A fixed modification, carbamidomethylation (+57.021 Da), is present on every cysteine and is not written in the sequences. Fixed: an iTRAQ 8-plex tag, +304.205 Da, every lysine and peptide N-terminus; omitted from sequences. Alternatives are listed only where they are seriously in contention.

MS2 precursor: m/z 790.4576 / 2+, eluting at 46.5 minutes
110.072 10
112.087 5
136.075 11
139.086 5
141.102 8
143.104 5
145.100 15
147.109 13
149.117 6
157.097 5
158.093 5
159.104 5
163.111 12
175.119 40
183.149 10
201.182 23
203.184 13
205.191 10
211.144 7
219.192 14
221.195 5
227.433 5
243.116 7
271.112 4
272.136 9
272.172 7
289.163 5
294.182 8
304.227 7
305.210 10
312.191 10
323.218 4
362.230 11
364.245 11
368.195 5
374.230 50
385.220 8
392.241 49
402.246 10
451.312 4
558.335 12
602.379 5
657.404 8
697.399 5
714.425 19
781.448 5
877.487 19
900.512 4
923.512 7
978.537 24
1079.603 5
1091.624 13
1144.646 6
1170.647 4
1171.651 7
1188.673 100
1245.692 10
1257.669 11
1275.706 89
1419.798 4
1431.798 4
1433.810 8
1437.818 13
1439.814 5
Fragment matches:
m/z 175.12: y1
m/z 289.16: y2
m/z 402.25: y3
m/z 558.34: y5
m/z 657.40: y6
m/z 714.43: y7
m/z 877.49: y8
m/z 978.54: y9
m/z 1091.62: y10
m/z 1188.67: y11
m/z 392.24: b1
m/z 602.38: b3
m/z 923.51: b6
m/z 1079.60: b8
m/z 158.09: y1-17
m/z 272.14: y2-17
m/z 385.22: y3-17
m/z 697.40: y7-17
m/z 1171.65: y11-17
m/z 781.45: precursor-18^2+
m/z 157.10: internal GV
m/z 183.15: internal PL-28
m/z 211.14: internal PL
m/z 294.18: internal PLT-18
m/z 312.19: internal PLT
m/z 112.09: imm(R-17)
m/z 136.08: imm(Y)
m/z 305.21: cleaved tag
Match: SPLTYGVGVLNR
How sure: high
Elemental formula: C64[13C]7H118N19[15N]O20 | Monoisotopic mass: 1578.9036 Da | Intensity explained: 50% | Backbone bonds with an ion: 11 of 11 | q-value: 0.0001 | Order taken from the database: none

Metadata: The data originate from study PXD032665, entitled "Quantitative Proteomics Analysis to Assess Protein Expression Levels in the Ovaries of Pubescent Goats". Sample species: Capra hircus. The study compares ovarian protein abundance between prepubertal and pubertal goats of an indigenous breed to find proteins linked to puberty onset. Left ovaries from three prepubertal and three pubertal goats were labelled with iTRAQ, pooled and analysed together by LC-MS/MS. Sample details: strain: Anhui white goat; material: ovary; itraq mix: prepubertal and pubertal ovaries. The digestion used trypsin. MS instrument: Q Exactive HF.